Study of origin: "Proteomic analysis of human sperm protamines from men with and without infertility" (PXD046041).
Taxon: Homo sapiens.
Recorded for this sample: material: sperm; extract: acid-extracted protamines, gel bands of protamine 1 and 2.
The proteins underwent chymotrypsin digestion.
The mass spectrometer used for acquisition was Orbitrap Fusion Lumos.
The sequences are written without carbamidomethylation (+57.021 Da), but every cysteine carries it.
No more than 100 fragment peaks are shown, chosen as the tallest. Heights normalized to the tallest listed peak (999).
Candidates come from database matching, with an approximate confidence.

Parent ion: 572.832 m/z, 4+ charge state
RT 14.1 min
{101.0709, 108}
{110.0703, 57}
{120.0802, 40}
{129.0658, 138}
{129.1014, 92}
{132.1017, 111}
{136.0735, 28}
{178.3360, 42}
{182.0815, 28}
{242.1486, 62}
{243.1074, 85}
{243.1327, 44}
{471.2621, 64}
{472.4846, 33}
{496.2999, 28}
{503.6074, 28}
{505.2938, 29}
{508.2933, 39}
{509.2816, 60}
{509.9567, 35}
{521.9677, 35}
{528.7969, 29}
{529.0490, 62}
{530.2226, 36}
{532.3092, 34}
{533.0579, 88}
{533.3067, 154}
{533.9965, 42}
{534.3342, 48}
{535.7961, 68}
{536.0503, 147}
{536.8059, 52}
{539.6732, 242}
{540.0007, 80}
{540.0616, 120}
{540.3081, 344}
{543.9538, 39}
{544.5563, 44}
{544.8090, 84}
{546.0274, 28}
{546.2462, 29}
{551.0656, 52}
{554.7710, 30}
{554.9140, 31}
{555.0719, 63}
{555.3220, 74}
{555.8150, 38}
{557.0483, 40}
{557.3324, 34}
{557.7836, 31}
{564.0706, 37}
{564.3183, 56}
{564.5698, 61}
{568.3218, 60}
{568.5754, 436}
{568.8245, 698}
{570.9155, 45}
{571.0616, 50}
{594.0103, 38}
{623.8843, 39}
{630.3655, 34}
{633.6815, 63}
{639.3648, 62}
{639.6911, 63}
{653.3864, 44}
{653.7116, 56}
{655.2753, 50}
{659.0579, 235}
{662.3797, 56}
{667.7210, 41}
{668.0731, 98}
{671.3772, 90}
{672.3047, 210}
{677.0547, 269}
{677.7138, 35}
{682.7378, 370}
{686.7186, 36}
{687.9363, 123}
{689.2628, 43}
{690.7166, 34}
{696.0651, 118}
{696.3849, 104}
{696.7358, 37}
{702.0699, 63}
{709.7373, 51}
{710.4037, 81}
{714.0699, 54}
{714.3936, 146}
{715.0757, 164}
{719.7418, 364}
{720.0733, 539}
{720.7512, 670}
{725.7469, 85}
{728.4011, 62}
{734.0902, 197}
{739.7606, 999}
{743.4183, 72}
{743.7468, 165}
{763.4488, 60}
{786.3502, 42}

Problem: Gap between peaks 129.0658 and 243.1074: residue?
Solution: The gap is 114.0416, which matches asparagine (N), residue mass 114.0429.

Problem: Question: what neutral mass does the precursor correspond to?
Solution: 2287.299 Da [(m/z − 1.00728) × 4].

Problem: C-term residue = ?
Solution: Leucine or isoleucine (L/I).

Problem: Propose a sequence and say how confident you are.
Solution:
- AGNASRDNKKTRIIPRHLQL (0.99)

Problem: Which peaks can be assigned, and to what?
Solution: [(101.0709, "a2"), (110.0703, "immonium H"), (129.0658, "b2"), (132.1017, "y1"), (242.1486, "y2-H2O"), (243.1074, "b3"), (243.1327, "y2-NH3"), (539.6732, "y13^3"), (555.0719, "y19^4"), (555.3220, "y19^4 13C"), (568.3218, "p-H2O^4"), (568.5754, "p-NH3^4"), (568.8245, "p-NH3^4 13C"), (623.8843, "y10^2"), (639.3648, "b17^3"), (655.2753, "b7-NH3"), (659.0579, "y16^3"), (672.3047, "b7"), (677.0547, "b18^3"), (682.7378, "y17^3"), (687.9363, "y11^2"), (719.7418, "b19^3"), (720.0733, "b19^3 13C"), (720.7512, "y18^3"), (739.7606, "y19^3"), (763.4488, "y6"), (786.3502, "b8")]